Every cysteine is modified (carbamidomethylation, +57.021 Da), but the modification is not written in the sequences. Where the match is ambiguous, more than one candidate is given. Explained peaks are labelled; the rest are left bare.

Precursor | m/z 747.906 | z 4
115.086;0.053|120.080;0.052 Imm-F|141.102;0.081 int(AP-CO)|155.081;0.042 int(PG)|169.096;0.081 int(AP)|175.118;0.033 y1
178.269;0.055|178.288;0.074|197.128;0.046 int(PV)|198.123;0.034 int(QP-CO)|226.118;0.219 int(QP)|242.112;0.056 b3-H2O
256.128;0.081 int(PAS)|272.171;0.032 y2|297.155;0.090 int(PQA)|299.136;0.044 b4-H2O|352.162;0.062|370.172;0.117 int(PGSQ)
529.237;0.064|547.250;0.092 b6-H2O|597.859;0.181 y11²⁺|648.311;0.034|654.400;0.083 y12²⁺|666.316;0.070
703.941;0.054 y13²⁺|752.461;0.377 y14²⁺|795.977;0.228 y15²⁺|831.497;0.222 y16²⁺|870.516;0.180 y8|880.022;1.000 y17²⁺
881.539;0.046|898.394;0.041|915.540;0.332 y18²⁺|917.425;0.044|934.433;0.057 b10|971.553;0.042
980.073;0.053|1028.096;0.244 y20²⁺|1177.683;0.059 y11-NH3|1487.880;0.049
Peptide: TSAGTFPGSQPQAPASPVLPARPPPPPLPR
Estimated confidence: very likely, 90%
Backbone bonds with an ion: 12 of 29
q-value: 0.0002
Protein: Latent-transforming growth factor beta-binding protein 4 (LTBP4, Q8N2S1)
Location: 1137-1166
Taxon: Homo sapiens
Precursor neutral mass: 2987.595 Da

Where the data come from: Species sampled: Homo sapiens. The sample: material: conditioned medium; strain: follower subpopulation. Cleavage enzyme: trypsin. The peptide ions were fragmented by HCD; the mass spectrometer was Thermo Orbitrap Fusion Lumos Tribrid.